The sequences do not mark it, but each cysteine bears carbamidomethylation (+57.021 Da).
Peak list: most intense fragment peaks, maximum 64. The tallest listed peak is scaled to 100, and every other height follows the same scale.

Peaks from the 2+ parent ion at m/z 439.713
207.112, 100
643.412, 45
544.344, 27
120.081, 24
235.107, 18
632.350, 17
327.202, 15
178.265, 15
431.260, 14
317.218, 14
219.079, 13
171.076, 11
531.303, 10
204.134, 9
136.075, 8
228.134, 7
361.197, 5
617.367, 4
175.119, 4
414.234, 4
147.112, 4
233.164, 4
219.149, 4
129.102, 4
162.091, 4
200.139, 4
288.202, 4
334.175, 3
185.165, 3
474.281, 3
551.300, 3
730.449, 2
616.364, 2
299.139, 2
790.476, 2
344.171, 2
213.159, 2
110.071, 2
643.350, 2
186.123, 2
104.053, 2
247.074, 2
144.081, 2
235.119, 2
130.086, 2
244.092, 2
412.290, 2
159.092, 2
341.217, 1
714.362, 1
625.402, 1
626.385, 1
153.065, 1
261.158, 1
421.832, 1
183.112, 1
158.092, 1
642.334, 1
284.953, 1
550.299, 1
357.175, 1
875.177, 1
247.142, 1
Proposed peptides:
* DMTGIWR, 90%
Modified residues: none
Formula: C38H59N11O11S
Calculated monoisotopic mass: 877.4116 Da
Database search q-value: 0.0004
From protein: Chloride intracellular channel protein (CLIC4, A0A096NDH5)
Order not shown by the fragments: D1-M2
Assigned peaks:
207.112, 100 (none)
643.412, 45 (none)
544.344, 27 (none)
120.081, 24 (none)
235.107, 18 (none)
632.350, 17 (y5)
327.202, 15 (none)
178.265, 15 (none)
431.260, 14 (none)
317.218, 14 (none)
219.079, 13 (a2)
171.076, 11 (none)
531.303, 10 (y4)
204.134, 9 (none)
136.075, 8 (none)
228.134, 7 (none)
361.197, 5 (y2)
617.367, 4 (none)
175.119, 4 (y1)
414.234, 4 (none)
147.112, 4 (none)
233.164, 4 (none)
219.149, 4 (none)
129.102, 4 (none)
162.091, 4 (none)
200.139, 4 (none)
288.202, 4 (none)
334.175, 3 (none)
185.165, 3 (none)
474.281, 3 (y3)
551.300, 3 (none)
730.449, 2 (none)
616.364, 2 (none)
299.139, 2 (none)
790.476, 2 (none)
344.171, 2 (y2-NH3)
213.159, 2 (none)
110.071, 2 (none)
643.350, 2 (none)
186.123, 2 (none)
104.053, 2 (immonium M)
247.074, 2 (b2)
144.081, 2 (none)
235.119, 2 (none)
130.086, 2 (none)
244.092, 2 (none)
412.290, 2 (none)
159.092, 2 (immonium W)
341.217, 1 (none)
714.362, 1 (none)
625.402, 1 (none)
626.385, 1 (none)
153.065, 1 (none)
261.158, 1 (none)
421.832, 1 (none)
183.112, 1 (none)
158.092, 1 (y1-NH3)
642.334, 1 (none)
284.953, 1 (none)
550.299, 1 (none)
357.175, 1 (none)
875.177, 1 (none)
247.142, 1 (none)
Probably co-isolated: SFVLNLGK (2+), giving y1 147.112, y2 204.134, b2 235.107, y3 317.218, b3 334.175, y4 431.260, y5 544.344, y6 643.412, y7 790.476

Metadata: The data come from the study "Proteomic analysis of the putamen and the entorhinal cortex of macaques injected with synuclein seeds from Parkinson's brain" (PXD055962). Sample details: organism: Papio (baboon). The peptides come from proteins digested with trypsin. The mass spectrometer used was Orbitrap Fusion Lumos, with HCD as the fragmentation method.